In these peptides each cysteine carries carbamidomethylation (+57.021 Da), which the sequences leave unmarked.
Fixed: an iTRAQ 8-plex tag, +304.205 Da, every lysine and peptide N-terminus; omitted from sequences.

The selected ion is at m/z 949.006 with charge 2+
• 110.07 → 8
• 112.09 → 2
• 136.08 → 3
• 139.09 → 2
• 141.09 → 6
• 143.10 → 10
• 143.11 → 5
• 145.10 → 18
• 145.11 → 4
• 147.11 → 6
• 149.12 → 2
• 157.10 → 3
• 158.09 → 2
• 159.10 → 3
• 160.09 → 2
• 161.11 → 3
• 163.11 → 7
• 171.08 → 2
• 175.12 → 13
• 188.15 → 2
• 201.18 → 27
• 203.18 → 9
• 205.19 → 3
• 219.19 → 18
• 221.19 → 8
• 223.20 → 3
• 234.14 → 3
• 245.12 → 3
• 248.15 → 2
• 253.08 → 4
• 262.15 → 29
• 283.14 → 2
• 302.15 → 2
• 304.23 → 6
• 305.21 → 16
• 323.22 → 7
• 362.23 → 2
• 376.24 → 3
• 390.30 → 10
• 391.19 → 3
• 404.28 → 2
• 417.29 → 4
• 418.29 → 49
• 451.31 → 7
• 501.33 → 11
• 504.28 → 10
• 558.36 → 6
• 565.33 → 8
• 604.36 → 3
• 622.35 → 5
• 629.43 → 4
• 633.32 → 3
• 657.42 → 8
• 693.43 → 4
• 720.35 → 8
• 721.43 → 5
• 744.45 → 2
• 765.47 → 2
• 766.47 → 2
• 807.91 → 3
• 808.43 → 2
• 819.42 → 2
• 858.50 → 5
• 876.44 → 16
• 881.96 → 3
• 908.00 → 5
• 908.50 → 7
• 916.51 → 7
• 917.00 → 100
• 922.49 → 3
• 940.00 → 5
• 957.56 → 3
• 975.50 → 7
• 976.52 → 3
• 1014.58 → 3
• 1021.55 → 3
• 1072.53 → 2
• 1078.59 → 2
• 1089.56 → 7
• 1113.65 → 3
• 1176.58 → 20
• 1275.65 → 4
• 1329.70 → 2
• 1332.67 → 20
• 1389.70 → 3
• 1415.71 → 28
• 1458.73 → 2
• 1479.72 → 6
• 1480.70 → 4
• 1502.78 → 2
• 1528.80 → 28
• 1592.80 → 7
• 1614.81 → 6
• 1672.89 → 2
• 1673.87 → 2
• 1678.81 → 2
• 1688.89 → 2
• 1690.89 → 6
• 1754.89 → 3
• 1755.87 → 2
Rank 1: LM(ox)GVSNVGVSEIESR
Estimated probability: 0.99
PTMs: oxidation on M2
Elemental formula: C72[13C]7H137N22[15N]O28S
Bond coverage: 14 of 14
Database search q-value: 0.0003
Protein: Spectrin alpha chain (C7M84_018870, A0A3R7LUE4)
Neutral mass: 1895.997 Da
Fragment ions: immonium R-NH3 (112.09) | y1-NH3+ (158.09) | y1+ (175.12) | y2-NH3+ (245.12) | y2+ (262.15) | a1+ (390.30) | y3+ (391.19) | b1+ (418.29) | b2-CH4SO+ (501.33) | y4+ (504.28) | b3-CH4SO+ (558.36) | b2+ (565.33) | b3+ (622.35) | y5+ (633.32) | b4-CH4SO+ (657.42) | y6+ (720.35) | b5-CH4SO+ (744.45) | y7+ (819.42) | b6-CH4SO+ (858.50) | y8+ (876.44) | precursor-CH4SO++ (917.00) | b6+ (922.49) | precursor-H2O++ (940.00) | b7-CH4SO+ (957.56) | y9+ (975.50) | b8-CH4SO+ (1014.58) | b7+ (1021.55) | y10-NH3+ (1072.53) | b8+ (1078.59) | y10+ (1089.56) | b9-CH4SO+ (1113.65) | y11+ (1176.58) | y12+ (1275.65) | y13+ (1332.67) | y14-CH4SO+ (1415.71) | y14+ (1479.72)

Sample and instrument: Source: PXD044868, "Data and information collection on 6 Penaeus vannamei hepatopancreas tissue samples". Derived from Penaeus vannamei. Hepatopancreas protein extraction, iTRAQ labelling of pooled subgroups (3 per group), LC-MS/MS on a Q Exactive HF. The sample: material: hepatopancreas; treatment: white spot syndrome virus infection; time: 12 h post infection. The proteins were cleaved with trypsin. Instrument for these spectra: Q Exactive HF.